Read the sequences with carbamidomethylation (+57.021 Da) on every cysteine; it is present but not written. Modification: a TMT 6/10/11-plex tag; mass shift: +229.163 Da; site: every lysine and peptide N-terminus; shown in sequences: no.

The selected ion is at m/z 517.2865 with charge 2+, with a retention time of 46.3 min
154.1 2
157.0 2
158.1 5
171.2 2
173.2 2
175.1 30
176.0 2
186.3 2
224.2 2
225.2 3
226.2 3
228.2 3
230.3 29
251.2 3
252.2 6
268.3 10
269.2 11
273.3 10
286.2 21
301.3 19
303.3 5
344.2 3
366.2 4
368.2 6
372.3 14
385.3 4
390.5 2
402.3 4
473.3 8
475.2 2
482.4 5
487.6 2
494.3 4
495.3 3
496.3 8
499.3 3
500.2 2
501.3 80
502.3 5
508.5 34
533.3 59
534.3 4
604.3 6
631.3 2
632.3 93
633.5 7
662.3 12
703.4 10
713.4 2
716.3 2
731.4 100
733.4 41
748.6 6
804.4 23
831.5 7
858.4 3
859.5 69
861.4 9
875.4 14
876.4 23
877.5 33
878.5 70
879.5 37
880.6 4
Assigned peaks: y1 (175.1), y2 (303.3), y3 (402.3), y4 (533.3), y5 (662.3), y6 (733.4), b1 (301.3), b2 (372.3), b3 (501.3), b4 (632.3), b5 (731.4), b6 (859.5), y1-NH3 (158.1), y2-NH3 (286.2), y3-NH3 (385.3), b5-H2O (713.4), a1 (273.3), a2 (344.2), a3 (473.3), a4 (604.3), a5 (703.4), a6 (831.5), parent-H2O++ (508.5), b3 isotope (502.3), y4 isotope (534.3)
Sequence: AAEMVQR (0.99)
Molecular formula: C40[13C]4H77N12[15N]O13S | Share of listed intensity explained: 65% | Backbone bonds with an ion: 6 of 6 | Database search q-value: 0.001 | Protein match: dihydropyrimidine dehydrogenase (NADP(+)) (PAPYR_2780, A0ABQ8UP25) | Taxon: Paratrimastix pyriformis | Precursor neutral mass: 1032.558 Da | Residues whose order the peaks leave open: none

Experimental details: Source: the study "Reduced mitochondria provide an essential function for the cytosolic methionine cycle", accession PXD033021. The origin of the sample is Paratrimastix pyriformis. Experimental condition: material: cells; tmt channels: differential centrifugation subcellular fractions (LOPIT). Protease for the digest: trypsin. Measured on Orbitrap Fusion (CID). Fragment tolerance: 0.5 m/z.